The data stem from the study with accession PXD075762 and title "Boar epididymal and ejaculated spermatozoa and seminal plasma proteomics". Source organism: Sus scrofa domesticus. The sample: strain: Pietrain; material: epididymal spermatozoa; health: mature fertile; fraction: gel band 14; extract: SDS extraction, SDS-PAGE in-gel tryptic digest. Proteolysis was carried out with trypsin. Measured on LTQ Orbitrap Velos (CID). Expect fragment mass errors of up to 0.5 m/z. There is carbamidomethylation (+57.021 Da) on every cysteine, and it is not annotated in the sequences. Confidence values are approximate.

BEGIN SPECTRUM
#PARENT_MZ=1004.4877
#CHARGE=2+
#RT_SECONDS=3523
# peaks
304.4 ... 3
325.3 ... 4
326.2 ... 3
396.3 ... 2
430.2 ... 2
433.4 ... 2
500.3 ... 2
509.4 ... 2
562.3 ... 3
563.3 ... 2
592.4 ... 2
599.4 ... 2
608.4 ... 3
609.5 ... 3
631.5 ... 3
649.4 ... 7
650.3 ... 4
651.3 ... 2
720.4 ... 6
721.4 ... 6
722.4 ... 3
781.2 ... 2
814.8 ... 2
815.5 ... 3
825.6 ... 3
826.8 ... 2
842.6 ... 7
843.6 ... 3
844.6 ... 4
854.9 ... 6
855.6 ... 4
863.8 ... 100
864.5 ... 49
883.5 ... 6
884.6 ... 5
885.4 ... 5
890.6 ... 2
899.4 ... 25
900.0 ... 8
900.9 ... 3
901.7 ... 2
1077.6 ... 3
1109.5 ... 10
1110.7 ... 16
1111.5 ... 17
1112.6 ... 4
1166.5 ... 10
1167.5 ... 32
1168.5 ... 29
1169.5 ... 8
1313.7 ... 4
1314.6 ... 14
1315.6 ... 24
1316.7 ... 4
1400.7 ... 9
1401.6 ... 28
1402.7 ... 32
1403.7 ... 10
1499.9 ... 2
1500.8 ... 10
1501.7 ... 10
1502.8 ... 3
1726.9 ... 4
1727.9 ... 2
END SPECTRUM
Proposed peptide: VLAPQVSFGPEYASEEER
How sure: 90%
Competing matches: none
Mods: none; Monoisotopic mass: 2006.9585 Da; Cleavages seen: 11 of 17; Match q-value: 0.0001
Peaks accounted for:
| m/z | ion |
|---|---|
| 304.4 | y2 |
| 433.4 | y3 |
| 509.4 | b5 |
| 562.3 | y4 |
| 608.4 | b6 |
| 631.5 | y5-H2O |
| 649.4 | y5 |
| 720.4 | y6 |
| 825.6 | b8-NH3 |
| 842.6 | b8 |
| 843.6 | b8 isotope |
| 883.5 | y7 |
| 1109.5 | y9 |
| 1166.5 | y10 |
| 1313.7 | y11 |
| 1400.7 | y12 |
| 1499.9 | y13 |